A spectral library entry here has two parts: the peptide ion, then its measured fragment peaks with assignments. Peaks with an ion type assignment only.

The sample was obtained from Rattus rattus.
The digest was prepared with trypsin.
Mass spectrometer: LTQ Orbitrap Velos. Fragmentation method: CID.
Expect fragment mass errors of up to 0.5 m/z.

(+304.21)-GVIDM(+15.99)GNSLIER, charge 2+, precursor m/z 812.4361
362.3[289] b1
433.4[213] a2
461.4[470] b2
546.4[69] a3
574.4[291] b3
617.4[73] y5
689.5[999] b4
690.5[161] b4+i
935.5[542] y8
936.5[238] y8+i
1050.6[166] y9
1051.6[83] y9+i
1163.6[201] y10
1164.7[109] y10+i
Confidence in the match: very high, 99%

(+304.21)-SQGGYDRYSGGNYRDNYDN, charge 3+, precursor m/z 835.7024
392.3[31] b1
520.3[53] b2
661.1[127] b15³⁺
773.9[86] b12²⁺
791.9[999] b18³⁺
797.8[467] y13²⁺
912.5[250] b6
913.5[82] b6+i
991.2[231] b15²⁺
993.4[36] y17²⁺
1170.5[81] y10-NH3
Confidence in the match: very high, 99%

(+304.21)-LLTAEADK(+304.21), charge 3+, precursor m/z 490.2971
319.3[106] y3²⁺
343.4[273] b4-H2O²⁺
352.3[49] b4²⁺
383.9[52] y4²⁺
408.0[107] b5-H2O²⁺
417.0[623] b5²⁺
418.4[164] b1
451.4[501] y1
452.5[622] b6²⁺
526.3[24] y7²⁺
531.4[288] b2
532.4[52] b2+i
548.4[46] y2-H2O
566.4[999] y2
567.3[159] y2+i
614.5[88] b3-H2O
615.5[26] b3-H2O+i
619.4[43] y3-H2O
620.4[11] y3-H2O+i
632.4[231] b3
633.5[53] b3+i
637.4[441] y3
638.4[76] y3+i
703.5[216] b4
704.5[52] b4+i
766.5[123] y4
767.5[28] y4+i
832.6[295] b5
833.6[98] b5+i
903.7[29] b6
904.6[11] b6+i
Confidence in the match: very high, 99%

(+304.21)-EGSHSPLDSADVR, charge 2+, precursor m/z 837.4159
274.2[715] y2
434.3[333] b1
547.3[613] y5
548.3[106] y5+i
560.3[146] b3-H2O
578.4[128] b3
662.5[140] y6
687.5[67] a4
697.5[62] b4-H2O
715.5[158] b4
774.5[108] a5
784.5[147] b5-H2O
785.6[79] b5-H2O+i
802.5[280] b5
872.6[397] y8
873.7[97] y8+i
959.6[275] y9
960.7[135] y9+i
1096.7[179] y10
1127.6[744] b8
1128.6[223] b8+i
1183.7[71] y11
1223.6[187] y12-NH3
1240.7[403] y12
1241.6[275] y12+i
1382.8[97] b11-H2O
1400.7[999] b11
1401.7[448] b11+i
1499.8[64] b12
Confidence in the match: high, 90%

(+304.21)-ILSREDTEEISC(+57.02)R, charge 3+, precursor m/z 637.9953
335.3[63] y2
390.4[107] a1
418.4[449] b1
419.4[71] b1+i
422.3[166] y3
423.2[59] y3+i
509.9[999] b6²⁺
531.4[170] b2
535.3[511] y4
536.3[87] y4+i
600.5[55] b3-H2O
601.5[159] b3-NH3
664.4[460] y5
665.4[153] y5+i
689.6[635] b9²⁺
691.6[187] y11²⁺
746.2[150] b10²⁺
748.2[811] y12²⁺
780.6[118] b11-H2O²⁺
793.4[151] y6
794.5[54] y6+i
894.5[847] y7
895.5[308] y7+i
1009.5[133] y8
1010.6[70] y8+i
1018.7[49] b6
1138.5[102] y9
1139.5[57] y9+i
Confidence in the match: very high, 99%